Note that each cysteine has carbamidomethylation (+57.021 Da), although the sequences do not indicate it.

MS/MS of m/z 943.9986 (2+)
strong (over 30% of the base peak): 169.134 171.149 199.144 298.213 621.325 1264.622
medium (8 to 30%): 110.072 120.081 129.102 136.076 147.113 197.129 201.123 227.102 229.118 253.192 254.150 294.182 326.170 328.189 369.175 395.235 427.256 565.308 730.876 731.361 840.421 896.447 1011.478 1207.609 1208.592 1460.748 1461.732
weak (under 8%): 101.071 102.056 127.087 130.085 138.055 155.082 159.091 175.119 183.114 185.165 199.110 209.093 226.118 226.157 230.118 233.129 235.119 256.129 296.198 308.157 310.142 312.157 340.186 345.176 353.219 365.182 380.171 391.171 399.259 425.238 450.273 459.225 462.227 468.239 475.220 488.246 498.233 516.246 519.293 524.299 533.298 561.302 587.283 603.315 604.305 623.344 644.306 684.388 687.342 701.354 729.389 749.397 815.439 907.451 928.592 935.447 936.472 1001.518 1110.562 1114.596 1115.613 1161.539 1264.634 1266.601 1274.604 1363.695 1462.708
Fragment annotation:
m/z 147.113: y(1)
m/z 294.182: y(2)
m/z 395.235: y(3)
m/z 621.325: y(5)
m/z 896.447: y(7)
m/z 1011.478: y(8)
m/z 1110.562: y(9)
m/z 1207.609: y(10)
m/z 604.305: y(10)^2
m/z 1264.622: y(11)
m/z 1363.695: y(12)
m/z 1460.748: y(13)
m/z 730.876: y(13)^2
m/z 199.144: b(2)
m/z 298.213: b(3)
m/z 427.256: b(4)
m/z 129.102: y(1)-H2O
m/z 130.085: y(1)-NH3
m/z 603.315: y(5)-H2O
m/z 171.149: a(2)
m/z 399.259: a(4)
m/z 127.087: GP-CO internal
m/z 155.082: GP internal
m/z 169.134: PV-CO internal
m/z 197.129: PV internal
m/z 199.110: EP-CO internal
m/z 201.123: VE-CO internal
m/z 209.093: EP-H2O internal
m/z 226.118: QP internal
m/z 227.102: EP internal
m/z 229.118: VE internal
m/z 254.150: PVG internal
m/z 312.157: PVD internal
m/z 326.170: VEP internal
m/z 328.189: VVE internal
m/z 353.219: VGPV internal
m/z 369.175: GPVD internal
m/z 425.238: VVEP internal
m/z 450.273: PVGPV internal
m/z 459.225: PVDF internal
m/z 475.220: PETF internal
m/z 587.283: PVDFQ internal
m/z 101.071: imm. Q
m/z 102.056: imm. E
m/z 120.081: imm. F
Suggested sequence: VVVEPVGPVDFQPETFK
Certainty: 0.99
PTMs: none; Molecular formula: C89H135N19O26; Monoisotopic mass: 1885.9826 Da; Precursor error: +0.0 ppm; Explained intensity: 71%; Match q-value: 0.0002; From protein: Large ribosomal subunit protein mL37 (Mrpl37, Q6AXT0); Residues: 396-412; Organism: Rattus norvegicus; Observed mass: 1885.983 Da; Order not shown by the fragments: F11-Q12, P13-E14

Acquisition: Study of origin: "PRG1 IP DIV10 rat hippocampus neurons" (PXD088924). The sample material stems from Rattus norvegicus. Digested with trypsin. Spectra from Q Exactive HF-X. Processing: isotope clusters collapsed and converted to charge 1; other peaks left as measured.